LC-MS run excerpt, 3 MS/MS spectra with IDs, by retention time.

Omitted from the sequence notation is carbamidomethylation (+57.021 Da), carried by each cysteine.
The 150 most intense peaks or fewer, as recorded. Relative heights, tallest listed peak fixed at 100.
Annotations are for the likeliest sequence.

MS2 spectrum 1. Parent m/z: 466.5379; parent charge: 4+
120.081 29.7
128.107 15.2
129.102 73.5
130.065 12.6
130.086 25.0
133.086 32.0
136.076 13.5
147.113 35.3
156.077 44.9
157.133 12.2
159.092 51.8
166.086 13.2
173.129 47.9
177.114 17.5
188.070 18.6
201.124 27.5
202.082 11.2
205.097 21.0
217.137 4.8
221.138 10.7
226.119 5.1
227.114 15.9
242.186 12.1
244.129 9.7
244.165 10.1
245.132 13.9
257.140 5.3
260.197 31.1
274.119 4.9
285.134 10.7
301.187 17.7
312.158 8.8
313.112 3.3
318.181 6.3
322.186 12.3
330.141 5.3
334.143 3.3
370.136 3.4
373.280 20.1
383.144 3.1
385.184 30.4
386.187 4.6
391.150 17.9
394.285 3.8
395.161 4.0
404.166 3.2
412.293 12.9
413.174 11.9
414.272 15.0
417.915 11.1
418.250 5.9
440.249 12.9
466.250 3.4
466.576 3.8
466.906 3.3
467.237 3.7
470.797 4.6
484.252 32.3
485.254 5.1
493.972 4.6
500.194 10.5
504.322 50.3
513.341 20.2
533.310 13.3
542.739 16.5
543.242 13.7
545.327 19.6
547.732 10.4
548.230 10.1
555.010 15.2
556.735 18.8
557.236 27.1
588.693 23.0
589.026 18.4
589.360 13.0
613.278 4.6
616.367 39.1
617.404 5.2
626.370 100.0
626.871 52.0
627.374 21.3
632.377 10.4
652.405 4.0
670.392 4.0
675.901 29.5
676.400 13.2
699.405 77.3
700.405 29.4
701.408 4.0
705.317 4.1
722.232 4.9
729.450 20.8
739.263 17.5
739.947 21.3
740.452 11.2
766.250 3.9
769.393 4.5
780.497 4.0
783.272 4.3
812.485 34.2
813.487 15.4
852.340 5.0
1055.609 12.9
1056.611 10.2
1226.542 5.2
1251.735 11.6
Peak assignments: 147.113 = y1 +K; 244.165 = y2 +P; 301.187 = y3 +G; 414.272 = y4 +I; 699.405 = y7 +GEV; 812.485 = y8 +I; 470.797 = y9^2 +K; 1055.609 = y10 +D; 1251.735 = y12 +PV; 626.370 = y12^2; 417.915 = y12^3; 739.947 = y14^2 +KV; 555.010 = y16^3 +AI; 588.693 = y17^3 +T; 201.124 = b2 +VT; 513.341 = b5 +AIK; 675.901 = b13^2; 129.102 = y1-18; 130.086 = y1-17; 173.129 = a2; 312.158 = int. PVD; 412.293 = int. AIKV; 440.249 = int. PVDK; 418.250 = y12^3 13C; 589.026 = y17^3 13C; 589.360 = y17^3 13C2; 626.871 = y12^2 13C; 627.374 = y12^2 13C2; 676.400 = b13^2 13C; 700.405 = y7 13C; 701.408 = y7 13C2; 740.452 = y14^2 13C; 813.487 = y8 13C; 1056.611 = y10 13C
Best candidate: VTAIKVPVDKIGEVIGPK
Assignment confidence: 0.99
Bonds covered: 14 of 17
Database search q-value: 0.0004
Precursor neutral mass: 1862.122 Da

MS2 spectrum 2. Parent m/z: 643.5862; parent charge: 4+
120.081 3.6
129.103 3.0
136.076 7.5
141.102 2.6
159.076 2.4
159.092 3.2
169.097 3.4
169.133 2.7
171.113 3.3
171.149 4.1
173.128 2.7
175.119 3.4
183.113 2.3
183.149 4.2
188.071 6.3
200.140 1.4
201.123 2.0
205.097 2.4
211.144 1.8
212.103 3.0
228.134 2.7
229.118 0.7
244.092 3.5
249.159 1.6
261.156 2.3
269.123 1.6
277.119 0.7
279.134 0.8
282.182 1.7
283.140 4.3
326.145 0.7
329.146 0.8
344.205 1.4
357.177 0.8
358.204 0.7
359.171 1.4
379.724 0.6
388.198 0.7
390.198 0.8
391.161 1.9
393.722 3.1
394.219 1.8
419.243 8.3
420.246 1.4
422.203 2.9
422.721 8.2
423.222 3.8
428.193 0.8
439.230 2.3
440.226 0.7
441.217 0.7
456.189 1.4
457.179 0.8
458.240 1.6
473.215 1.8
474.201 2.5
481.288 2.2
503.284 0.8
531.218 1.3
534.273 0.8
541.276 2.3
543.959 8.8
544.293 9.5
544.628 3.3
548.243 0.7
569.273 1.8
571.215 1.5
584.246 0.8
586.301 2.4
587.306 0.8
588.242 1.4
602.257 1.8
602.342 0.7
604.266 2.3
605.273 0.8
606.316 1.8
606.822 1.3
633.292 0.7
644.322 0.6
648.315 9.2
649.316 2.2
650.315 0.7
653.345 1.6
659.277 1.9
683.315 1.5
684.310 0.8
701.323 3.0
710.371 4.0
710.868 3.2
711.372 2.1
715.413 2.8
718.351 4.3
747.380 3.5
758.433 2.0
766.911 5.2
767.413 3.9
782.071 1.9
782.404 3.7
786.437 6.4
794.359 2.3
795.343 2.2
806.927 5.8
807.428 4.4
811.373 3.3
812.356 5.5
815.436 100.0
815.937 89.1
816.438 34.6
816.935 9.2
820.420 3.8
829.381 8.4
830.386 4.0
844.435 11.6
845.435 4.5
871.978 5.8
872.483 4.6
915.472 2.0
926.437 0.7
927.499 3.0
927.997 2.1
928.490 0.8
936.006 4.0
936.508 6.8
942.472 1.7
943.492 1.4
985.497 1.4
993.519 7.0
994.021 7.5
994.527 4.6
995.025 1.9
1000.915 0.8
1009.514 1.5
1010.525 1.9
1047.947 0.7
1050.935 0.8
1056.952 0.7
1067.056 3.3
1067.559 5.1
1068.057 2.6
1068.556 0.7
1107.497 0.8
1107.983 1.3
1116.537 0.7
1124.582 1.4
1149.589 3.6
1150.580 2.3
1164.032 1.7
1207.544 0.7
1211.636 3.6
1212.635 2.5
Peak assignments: 175.119 = y1 +R; 419.243 = y3 +ML; 534.273 = y4 +D; 648.315 = y5 +N; 747.380 = y6 +V; 844.435 = y7 +P; 422.721 = y7^2; 915.472 = y8 +A; 458.240 = y8^2; 1149.589 = y10 +PH; 653.345 = y11^2 +R; 710.371 = y12^2 +N; 766.911 = y13^2 +I; 815.436 = y14^2 +P; 543.959 = y14^3; 871.978 = y15^2 +I; 936.006 = y16^2 +Q; 993.519 = y17^2 +D; 1067.056 = y18^2 +F; 782.071 = y20^3 +PN; 171.113 = b2 +LG; 228.134 = b3 +G; 439.230 = b5 +PN; 586.301 = b6 +F; 701.323 = b7 +D; 829.381 = b8 +Q; 942.472 = b9 +I; 806.927 = y14-17^2; 927.499 = y16-17^2; 422.203 = b5-17; 569.273 = b6-17; 683.315 = b7-18; 811.373 = b8-18; 812.356 = b8-17; 820.420 = b15-17^2; 1010.525 = b19-18^2; 200.140 = a3; 141.102 = int. AP-28; 169.097 = int. AP; 183.149 = int. IP-28; 211.144 = int. IP; 212.103 = int. PN; 244.092 = int. DQ; 269.123 = int. GPN; 326.145 = int. GGPN; 329.146 = int. VND; 357.177 = int. DQI; 359.171 = int. PNF; 391.161 = int. FDQ; 474.201 = int. PNFD; 481.288 = int. PINR; 602.257 = int. PNFDQ; 120.081 = F immonium; 420.246 = y3 13C; 423.222 = y7^2 13C; 544.293 = y14^3 13C; 544.628 = y14^3 13C2; 587.306 = b6 13C; 649.316 = y5 13C; 650.315 = y5 13C2; 710.868 = y12^2 13C; 711.372 = y12^2 13C2; 767.413 = y13^2 13C; 782.404 = y20^3 13C; 807.428 = y14-17^2 13C; 815.937 = y14^2 13C; 816.438 = y14^2 13C2; 816.935 = y14^2 13C3; 830.386 = b8 13C; 845.435 = y7 13C; 872.483 = y15^2 13C; 927.997 = y16-17^2 13C; 928.490 = y16-17^2 13C2; 936.508 = y16^2 13C; 994.021 = y17^2 13C; 994.527 = y17^2 13C2; 995.025 = y17^2 13C3; 1067.559 = y18^2 13C; 1068.057 = y18^2 13C2; 1068.556 = y18^2 13C3
Best candidate: LGGPNFDQIPINRPHAPVNDMLR
Assignment confidence: 0.99
Bonds covered: 18 of 22
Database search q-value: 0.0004
Precursor neutral mass: 2570.316 Da

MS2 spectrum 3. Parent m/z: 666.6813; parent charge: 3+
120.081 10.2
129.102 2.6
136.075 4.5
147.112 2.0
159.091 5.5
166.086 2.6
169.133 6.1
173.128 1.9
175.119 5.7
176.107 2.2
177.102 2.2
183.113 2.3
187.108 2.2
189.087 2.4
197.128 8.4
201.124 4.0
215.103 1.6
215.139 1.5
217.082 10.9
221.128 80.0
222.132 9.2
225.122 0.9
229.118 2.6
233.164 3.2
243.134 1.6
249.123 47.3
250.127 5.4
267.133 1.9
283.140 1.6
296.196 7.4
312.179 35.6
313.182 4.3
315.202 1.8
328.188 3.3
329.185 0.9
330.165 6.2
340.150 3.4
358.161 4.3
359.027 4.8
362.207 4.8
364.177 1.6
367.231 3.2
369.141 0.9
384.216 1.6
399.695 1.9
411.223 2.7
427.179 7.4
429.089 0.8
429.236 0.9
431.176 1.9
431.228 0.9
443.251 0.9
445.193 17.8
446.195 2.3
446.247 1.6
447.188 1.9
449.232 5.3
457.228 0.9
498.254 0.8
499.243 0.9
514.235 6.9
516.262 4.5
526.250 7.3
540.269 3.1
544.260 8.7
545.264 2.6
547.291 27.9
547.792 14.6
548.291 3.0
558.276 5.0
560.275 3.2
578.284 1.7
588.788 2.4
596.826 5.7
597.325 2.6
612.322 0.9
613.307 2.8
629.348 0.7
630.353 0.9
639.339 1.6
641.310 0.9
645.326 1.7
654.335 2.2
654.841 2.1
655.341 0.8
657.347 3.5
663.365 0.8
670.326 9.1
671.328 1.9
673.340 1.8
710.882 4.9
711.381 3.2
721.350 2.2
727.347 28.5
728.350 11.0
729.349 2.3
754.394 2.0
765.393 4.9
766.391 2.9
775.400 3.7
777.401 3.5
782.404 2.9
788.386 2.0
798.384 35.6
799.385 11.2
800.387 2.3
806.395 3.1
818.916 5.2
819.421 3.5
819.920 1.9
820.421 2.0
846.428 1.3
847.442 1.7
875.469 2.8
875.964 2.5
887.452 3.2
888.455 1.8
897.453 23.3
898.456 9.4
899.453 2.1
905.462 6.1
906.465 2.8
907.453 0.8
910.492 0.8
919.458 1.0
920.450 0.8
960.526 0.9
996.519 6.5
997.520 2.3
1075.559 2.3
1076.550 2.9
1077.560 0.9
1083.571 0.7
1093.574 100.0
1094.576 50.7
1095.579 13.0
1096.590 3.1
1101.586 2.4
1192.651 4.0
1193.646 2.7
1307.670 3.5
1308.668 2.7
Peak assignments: 175.119 = y1 +R; 312.179 = y2 +H; 514.235 = y4 +SD; 613.307 = y5 +V; 670.326 = y6 +G; 727.347 = y7 +G; 364.177 = y7^2; 798.384 = y8 +A; 399.695 = y8^2; 897.453 = y9 +V; 996.519 = y10 +V; 1093.574 = y11 +P; 547.291 = y11^2; 1192.651 = y12 +V; 596.826 = y12^2; 1307.670 = y13 +D; 654.335 = y13^2; 710.882 = y14^2 +L; 775.400 = y15^2 +E; 818.916 = y16^2 +S; 875.469 = y17^2 +I; 249.123 = b2 +TF; 362.207 = b3 +I; 449.232 = b4 +S; 578.284 = b5 +E; 806.395 = b7 +LD; 905.462 = b8 +V; 1101.586 = b10 +PV; 1075.559 = y11-18; 1076.550 = y11-17; 645.326 = y13-18^2; 431.228 = b4-18; 560.275 = b5-18; 788.386 = b7-18; 887.452 = b8-18; 1083.571 = b10-18; 221.128 = a2; 169.133 = int. VP-28; 173.128 = int. IS-28; 183.113 = int. IS-18; 187.108 = int. VS; 189.087 = int. SE-28; 197.128 = int. VP; 201.124 = int. IS; 215.103 = int. DV; 215.139 = int. EL-28; 217.082 = int. SE; 225.122 = int. EL-18; 229.118 = int. LD; 243.134 = int. EL; 296.196 = int. VPV; 328.188 = int. LDV; 330.165 = int. ISE; 340.150 = int. ELD-18; 358.161 = int. ELD; 367.231 = int. PVVA; 411.223 = int. DVPV; 443.251 = int. ISEL; 445.193 = int. SELD; 457.228 = int. ELDV; 120.081 = F immonium; 222.132 = a2 13C; 250.127 = b2 13C; 313.182 = y2 13C; 446.195 = int. SELD 13C; 547.792 = y11^2 13C; 548.291 = y11^2 13C2; 597.325 = y12^2 13C; 654.841 = y13^2 13C; 655.341 = y13^2 13C2; 671.328 = y6 13C; 711.381 = y14^2 13C; 728.350 = y7 13C; 729.349 = y7 13C2; 799.385 = y8 13C; 800.387 = y8 13C2; 819.421 = y16^2 13C; 819.920 = y16^2 13C2; 820.421 = y16^2 13C3; 875.964 = y17^2 13C; 888.455 = b8-18 13C; 898.456 = y9 13C; 899.453 = y9 13C2; 906.465 = b8 13C; 997.520 = y10 13C; 1077.560 = y11-17 13C; 1094.576 = y11 13C; 1095.579 = y11 13C2; 1096.590 = y11 13C3; 1193.646 = y12 13C; 1308.668 = y13 13C
Best candidate: TFISELDVPVVAGGVSDHR
Assignment confidence: 0.99
Bonds covered: 16 of 18
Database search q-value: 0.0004
Precursor neutral mass: 1997.022 Da

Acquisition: Peptides were generated by digestion with trypsin. Instrument: Q Exactive; fragmentation: HCD.